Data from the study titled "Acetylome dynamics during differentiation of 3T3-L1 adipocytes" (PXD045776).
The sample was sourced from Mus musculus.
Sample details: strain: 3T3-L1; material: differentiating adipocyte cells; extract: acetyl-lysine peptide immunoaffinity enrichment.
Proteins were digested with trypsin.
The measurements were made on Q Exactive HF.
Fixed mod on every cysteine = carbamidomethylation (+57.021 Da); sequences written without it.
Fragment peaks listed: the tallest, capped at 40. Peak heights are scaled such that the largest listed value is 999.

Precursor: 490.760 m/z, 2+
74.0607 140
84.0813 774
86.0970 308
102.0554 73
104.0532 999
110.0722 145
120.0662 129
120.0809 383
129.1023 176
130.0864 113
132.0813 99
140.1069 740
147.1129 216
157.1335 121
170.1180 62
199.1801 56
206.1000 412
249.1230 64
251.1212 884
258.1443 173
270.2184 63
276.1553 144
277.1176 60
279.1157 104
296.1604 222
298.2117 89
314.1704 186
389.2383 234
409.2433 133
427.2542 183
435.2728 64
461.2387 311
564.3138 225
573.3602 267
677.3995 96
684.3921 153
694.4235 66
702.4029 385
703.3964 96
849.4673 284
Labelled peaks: 147.11: y1; 276.16: y2; 389.24: y3; 573.36: y4; 702.40: y5; 849.47: y6; 279.12: b2; 129.10: y1-H2O; 130.09: y1-NH3; 258.14: y2-H2O; 684.39: y5-H2O; 251.12: a2; 249.12: internal FE-CO; 270.22: internal K[Propionyl]L-CO; 277.12: internal FE; 296.16: internal EK[Propionyl]-H2O; 298.21: internal K[Propionyl]L; 314.17: internal EK[Propionyl]; 409.24: internal EK[Propionyl]L-H2O; 427.25: internal EK[Propionyl]L; 461.24: internal FEK[Propionyl]; 84.08: K-NH3 immonium; 86.10: L/I immonium; 102.06: E immonium; 104.05: M immonium; 120.08: F immonium
Matches: {"MFEK[Propionyl]LEK": "fairly confident"}
Modified residues: propionylation on K4
Molecular formula: C45H73N9O13S
Protein match: Trifunctional enzyme subunit alpha, mitochondrial (Hadha, Q8BMS1)
Protein positions: 126-132
Organism: Mus musculus
Observed mass: 979.505 Da